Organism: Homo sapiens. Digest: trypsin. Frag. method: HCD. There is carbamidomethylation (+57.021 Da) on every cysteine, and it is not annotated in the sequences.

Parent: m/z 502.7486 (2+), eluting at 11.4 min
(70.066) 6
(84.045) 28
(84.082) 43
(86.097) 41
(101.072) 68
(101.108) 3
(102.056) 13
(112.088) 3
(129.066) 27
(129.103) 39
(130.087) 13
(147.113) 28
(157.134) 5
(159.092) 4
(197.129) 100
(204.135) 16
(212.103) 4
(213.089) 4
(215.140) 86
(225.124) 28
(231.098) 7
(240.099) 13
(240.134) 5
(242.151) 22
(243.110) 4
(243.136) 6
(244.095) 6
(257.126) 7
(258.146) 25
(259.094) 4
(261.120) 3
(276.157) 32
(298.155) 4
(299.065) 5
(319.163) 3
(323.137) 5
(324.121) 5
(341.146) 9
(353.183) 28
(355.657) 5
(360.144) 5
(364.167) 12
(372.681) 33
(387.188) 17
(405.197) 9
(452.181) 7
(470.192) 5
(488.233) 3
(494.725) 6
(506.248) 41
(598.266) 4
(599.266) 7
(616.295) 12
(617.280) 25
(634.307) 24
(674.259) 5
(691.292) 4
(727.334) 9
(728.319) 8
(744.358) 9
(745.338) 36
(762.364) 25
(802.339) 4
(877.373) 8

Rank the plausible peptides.
EIQQTEEK
Match probability: 99%
Lower-ranked matches: none found

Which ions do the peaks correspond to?
imm E-H2O 84.045; imm K-NH3 84.082; imm L/I 86.097; imm Q 101.072; imm K 101.108; a1+ 102.056; y1-H2O+ 129.103; y1-NH3+ 130.087; y1+ 147.113; TE-H2O internal 213.089; a2+ 215.140; b2-H2O+ 225.124; TE internal 231.098; IQ internal 242.151; b2+ 243.136; QQ internal 257.126; y2-H2O+ 258.146; EE internal 259.094; y2+ 276.157; b3-H2O+ 353.183; TEE internal 360.144; y6-H2O++ 372.681; y3-H2O+ 387.188; y3+ 405.197; y4-H2O+ 488.233; y4+ 506.248; y5-H2O+ 616.295; y5-NH3+ 617.280; y5+ 634.307; y6-H2O+ 744.358; y6-NH3+ 745.338; y6+ 762.364
Probable co-eluting peptide: KWQDEDGK (2+), giving y2+ 204.135; y3+ 319.163; y6+ 691.292; b6+ 802.339; y7+ 877.373